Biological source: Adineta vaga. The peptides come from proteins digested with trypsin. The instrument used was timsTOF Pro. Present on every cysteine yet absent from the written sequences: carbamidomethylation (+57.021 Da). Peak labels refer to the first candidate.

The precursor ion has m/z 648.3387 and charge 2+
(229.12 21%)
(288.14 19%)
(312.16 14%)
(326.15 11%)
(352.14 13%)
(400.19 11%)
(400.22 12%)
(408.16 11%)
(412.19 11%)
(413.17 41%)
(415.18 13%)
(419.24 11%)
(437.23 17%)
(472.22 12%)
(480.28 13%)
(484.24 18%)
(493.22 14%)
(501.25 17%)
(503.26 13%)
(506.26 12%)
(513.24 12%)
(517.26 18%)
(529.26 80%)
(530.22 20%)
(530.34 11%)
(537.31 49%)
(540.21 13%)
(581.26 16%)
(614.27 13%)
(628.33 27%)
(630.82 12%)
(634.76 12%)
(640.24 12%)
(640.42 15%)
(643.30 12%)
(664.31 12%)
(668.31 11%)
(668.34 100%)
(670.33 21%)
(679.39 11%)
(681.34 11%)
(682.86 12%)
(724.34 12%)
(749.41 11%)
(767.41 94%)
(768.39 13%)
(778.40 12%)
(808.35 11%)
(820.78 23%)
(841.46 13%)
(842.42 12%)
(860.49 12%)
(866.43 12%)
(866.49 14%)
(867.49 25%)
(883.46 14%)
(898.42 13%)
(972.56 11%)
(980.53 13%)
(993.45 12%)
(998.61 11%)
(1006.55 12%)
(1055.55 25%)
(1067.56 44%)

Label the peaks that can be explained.
480.28 -> y4; 537.31 -> y5 +G; 668.34 -> y6 +M; 767.41 -> y7 +V; 866.49 -> y8 +V; 980.53 -> y9 +N; 1067.56 -> y10 +S; 229.12 -> b2 +DI; 529.26 -> b5 +SNV; 628.33 -> b6 +V; 413.17 -> b4-NH3; 288.14 -> int VMG; 352.14 -> int MGY

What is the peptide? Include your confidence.
- DISNVVMGYIGK | 99%

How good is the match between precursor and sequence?
The error is +2.9 ppm relative to the theoretical m/z of 648.3368.

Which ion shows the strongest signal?
It is y6 at m/z 668.34: the last 6 residues (MGYIGK), charge 1+.